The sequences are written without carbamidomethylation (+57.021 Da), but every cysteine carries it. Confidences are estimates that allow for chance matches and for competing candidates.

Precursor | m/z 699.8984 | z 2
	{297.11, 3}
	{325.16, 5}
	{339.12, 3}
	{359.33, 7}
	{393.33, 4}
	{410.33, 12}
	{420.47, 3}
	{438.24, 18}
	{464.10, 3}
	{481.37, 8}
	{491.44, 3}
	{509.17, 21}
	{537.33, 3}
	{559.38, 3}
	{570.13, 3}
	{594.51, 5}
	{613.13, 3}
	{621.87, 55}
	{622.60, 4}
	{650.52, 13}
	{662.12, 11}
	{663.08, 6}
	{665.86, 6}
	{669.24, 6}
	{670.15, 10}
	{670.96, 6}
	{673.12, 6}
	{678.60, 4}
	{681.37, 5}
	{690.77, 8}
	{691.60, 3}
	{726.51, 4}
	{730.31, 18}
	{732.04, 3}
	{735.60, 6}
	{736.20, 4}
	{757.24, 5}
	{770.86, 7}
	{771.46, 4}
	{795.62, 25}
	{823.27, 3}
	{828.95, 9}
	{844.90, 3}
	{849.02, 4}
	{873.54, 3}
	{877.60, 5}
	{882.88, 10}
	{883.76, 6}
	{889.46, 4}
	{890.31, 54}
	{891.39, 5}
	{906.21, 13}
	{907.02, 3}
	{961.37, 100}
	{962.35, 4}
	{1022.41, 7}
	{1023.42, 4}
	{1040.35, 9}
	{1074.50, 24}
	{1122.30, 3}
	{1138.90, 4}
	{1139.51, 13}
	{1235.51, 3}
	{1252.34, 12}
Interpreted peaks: {"559.38": "y5", "730.31": "y7", "890.31": "y8", "961.37": "y9", "481.37": "y9 2+", "1074.50": "y10", "621.87": "y12 2+", "650.52": "y13 2+", "325.16": "b4", "438.24": "b5", "509.17": "b6", "669.24": "b7", "1040.35": "b11", "1139.51": "b12", "823.27": "b9-NH3", "1022.41": "b11-H2O", "1235.51": "b13-NH3", "297.11": "a4", "690.77": "precursor-H2O 2+", "891.39": "y8 isotope", "962.35": "y9 isotope"}
Peptide matches:
#1 VGPALACGNTVVLK: secure, 99%
Molecular formula: C61H107N17O18S | Theoretical neutral mass: 1397.7701 Da | Precursor error: +8.7 ppm | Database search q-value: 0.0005 | From protein: Aldehyde dehydrogenase ALDH2b (Os06g0270900, A3BAJ7) | Organism: Oryza sativa | Precursor neutral mass: 1397.782 Da | Residues the ladder does not order: P3-A4, G8-N9, T10-V11, L13-K14

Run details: The sample under study is from Oryza sativa. Tryptic digests of cultured rice cell proteins, optionally fractionated by SCX or IEF; nanoLC-MS/MS on an LTQ Orbitrap hybrid ion trap-orbitrap. The sample: material: undifferentiated cultured cells; extract: tryptic digest; fraction: IEF fraction 5. The proteins had been digested by trypsin. Source instrument: LTQ Orbitrap. Expect fragment mass errors of up to 0.5 m/z.